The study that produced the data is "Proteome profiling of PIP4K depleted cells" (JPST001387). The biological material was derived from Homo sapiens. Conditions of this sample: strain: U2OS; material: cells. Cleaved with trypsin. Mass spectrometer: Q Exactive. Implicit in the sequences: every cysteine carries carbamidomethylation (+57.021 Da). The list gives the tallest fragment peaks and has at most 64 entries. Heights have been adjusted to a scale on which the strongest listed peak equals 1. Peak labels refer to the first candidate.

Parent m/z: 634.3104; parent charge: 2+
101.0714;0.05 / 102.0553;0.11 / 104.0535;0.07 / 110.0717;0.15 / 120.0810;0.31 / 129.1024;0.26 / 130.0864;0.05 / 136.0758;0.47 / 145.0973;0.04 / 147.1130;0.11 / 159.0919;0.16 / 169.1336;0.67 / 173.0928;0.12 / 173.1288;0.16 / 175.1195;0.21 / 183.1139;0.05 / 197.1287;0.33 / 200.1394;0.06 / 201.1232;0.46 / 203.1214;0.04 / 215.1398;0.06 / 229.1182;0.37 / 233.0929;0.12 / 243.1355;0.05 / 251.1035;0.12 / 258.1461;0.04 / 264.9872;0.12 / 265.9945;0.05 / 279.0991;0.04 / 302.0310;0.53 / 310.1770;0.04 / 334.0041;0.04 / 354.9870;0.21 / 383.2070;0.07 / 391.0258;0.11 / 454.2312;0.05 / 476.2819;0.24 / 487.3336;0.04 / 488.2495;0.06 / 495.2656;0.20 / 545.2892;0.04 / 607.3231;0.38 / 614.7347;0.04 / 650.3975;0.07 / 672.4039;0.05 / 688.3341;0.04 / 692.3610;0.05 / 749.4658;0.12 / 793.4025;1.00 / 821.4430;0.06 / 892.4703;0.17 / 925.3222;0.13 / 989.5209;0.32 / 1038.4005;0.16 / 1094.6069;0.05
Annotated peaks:
| m/z | ion |
|---|---|
| 175.1195 | y1 |
| 476.2819 | y4 |
| 607.3231 | y5 |
| 793.4025 | y6 |
| 892.4703 | y7 |
| 989.5209 | y8 |
| 495.2656 | y8++ |
| 279.0991 | b2 |
| 251.1035 | a2 |
| 383.2070 | PVW internal |
| 104.0535 | imm(M) |
| 136.0758 | imm(Y) |
| 159.0919 | imm(W) |
Sequences that fit:
* YDPVWMTVTR (prob. 0.99)
Modifications: none | Molecular formula: C58H86N14O16S | Calculated monoisotopic mass: 1266.6067 Da | Mass error: -0.4 ppm | Bonds covered: 6 of 9 | Source protein: DNA repair protein complementing XP-C cells (XPC, Q01831) | Precursor neutral mass: 1266.606 Da | Order not fixed by the main ion series: Y1-D2, T7-T9